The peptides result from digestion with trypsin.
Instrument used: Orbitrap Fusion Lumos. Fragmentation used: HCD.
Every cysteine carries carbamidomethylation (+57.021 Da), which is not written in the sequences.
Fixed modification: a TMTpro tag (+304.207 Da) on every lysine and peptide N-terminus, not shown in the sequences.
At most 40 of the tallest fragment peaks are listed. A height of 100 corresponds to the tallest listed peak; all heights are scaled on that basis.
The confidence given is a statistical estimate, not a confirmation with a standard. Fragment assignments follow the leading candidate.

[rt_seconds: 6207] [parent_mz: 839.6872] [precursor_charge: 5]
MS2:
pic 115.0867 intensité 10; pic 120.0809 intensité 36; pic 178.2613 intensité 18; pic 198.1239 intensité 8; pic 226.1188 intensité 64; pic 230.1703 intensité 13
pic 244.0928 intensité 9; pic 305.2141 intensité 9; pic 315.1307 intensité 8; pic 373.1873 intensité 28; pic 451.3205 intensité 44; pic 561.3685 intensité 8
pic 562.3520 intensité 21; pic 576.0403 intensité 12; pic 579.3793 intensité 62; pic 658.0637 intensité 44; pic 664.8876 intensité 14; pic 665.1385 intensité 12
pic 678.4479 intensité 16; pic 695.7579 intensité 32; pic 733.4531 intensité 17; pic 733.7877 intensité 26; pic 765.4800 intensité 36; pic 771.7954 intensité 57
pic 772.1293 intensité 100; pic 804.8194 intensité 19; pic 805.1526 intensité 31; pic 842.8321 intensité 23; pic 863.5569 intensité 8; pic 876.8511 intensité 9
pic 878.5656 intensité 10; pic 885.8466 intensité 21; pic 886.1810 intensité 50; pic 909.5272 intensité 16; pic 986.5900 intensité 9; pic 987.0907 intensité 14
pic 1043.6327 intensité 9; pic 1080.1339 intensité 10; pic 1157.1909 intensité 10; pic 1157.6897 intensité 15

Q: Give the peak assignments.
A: 120.0809 [immonium F], 198.1239 [internal-PQ-CO], 226.1188 [internal-PQ], 244.0928 [internal-NE], 305.2141 [whole tag], 315.1307 [internal-NEA], 373.1873 [internal-PQF], 451.3205 [y1], 561.3685 [y2-H2O], 562.3520 [y2-NH3], 576.0403 [b8³⁺], 579.3793 [y2], 658.0637 [b10³⁺], 678.4479 [y3], 695.7579 [b11³⁺], 733.4531 [b12³⁺], 733.7877 [b12³⁺ 13C], 765.4800 [y4], 771.7954 [b13³⁺], 772.1293 [b13³⁺ 13C], 804.8194 [b14³⁺], 805.1526 [b14³⁺ 13C], 842.8321 [b15³⁺], 863.5569 [b8²⁺], 878.5656 [y5], 885.8466 [b16³⁺], 886.1810 [b16³⁺ 13C], 909.5272 [b17³⁺], 986.5900 [b10²⁺], 987.0907 [b10²⁺ 13C], 1157.1909 [b13²⁺], 1157.6897 [b13²⁺ 13C]

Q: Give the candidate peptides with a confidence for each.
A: KAGLSLKDMDLIDVNEAFAPQFLSVQK
Confidence: 0.99

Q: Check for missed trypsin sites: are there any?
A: 2 found, after K1 and K7.

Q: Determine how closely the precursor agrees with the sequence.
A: Against the calculated m/z of 839.6856, the error is +1.9 ppm.